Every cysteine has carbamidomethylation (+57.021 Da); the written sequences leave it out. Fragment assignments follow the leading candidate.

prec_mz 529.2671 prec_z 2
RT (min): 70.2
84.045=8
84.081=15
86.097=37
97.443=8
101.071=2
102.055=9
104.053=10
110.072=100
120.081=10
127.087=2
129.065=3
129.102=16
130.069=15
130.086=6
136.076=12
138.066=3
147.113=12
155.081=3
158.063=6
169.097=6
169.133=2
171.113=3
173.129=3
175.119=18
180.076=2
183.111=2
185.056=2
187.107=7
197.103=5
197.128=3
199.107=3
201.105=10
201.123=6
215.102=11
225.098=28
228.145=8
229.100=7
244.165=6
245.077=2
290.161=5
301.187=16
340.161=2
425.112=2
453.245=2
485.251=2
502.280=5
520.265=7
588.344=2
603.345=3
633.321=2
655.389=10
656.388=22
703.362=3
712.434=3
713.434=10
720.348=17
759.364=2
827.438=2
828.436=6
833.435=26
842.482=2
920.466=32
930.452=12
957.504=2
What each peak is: 175.119 (y_1) | 502.280 (y_4) | 633.321 (y_5) | 720.348 (y_6) | 833.435 (y_7) | 920.466 (y_8) | 225.098 (b_2) | 485.251 (y_4-17) | 197.103 (a_2) | 520.265 (p-18(2+)) | 169.133 (PV-28 internal) | 173.129 (SI-28 internal) | 183.111 (SI-18 internal) | 197.128 (PV internal) | 201.105 (MP-28 internal) | 201.123 (SI internal) | 229.100 (MP internal) | 86.097 (immonium L/I) | 104.053 (immonium M) | 110.072 (immonium H)
Matches:
1) HSISMPVMR: 99%
Molecular formula: C44H76N14O12S2
Precursor error: -1.1 ppm
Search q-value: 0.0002
Source protein: Tumor protein D54 (Tpd52l2, Q9CYZ2)
Residues: 165-173
Protein's organism: Mus musculus
Measured neutral mass: 1056.520 Da
Order not fixed by the main ion series: P6-M8

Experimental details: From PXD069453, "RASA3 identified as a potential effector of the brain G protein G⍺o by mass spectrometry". Organism: Mus musculus. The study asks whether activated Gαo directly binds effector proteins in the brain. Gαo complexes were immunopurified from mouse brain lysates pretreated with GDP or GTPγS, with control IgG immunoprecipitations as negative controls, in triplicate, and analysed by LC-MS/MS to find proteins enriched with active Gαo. Conditions of this sample: material: whole brain lysate immunoprecipitate; treatment: control IgG IP; extract: gel plug in-gel tryptic digest. Enzyme: trypsin. Instrument: Q Exactive Plus; fragmentation: HCD.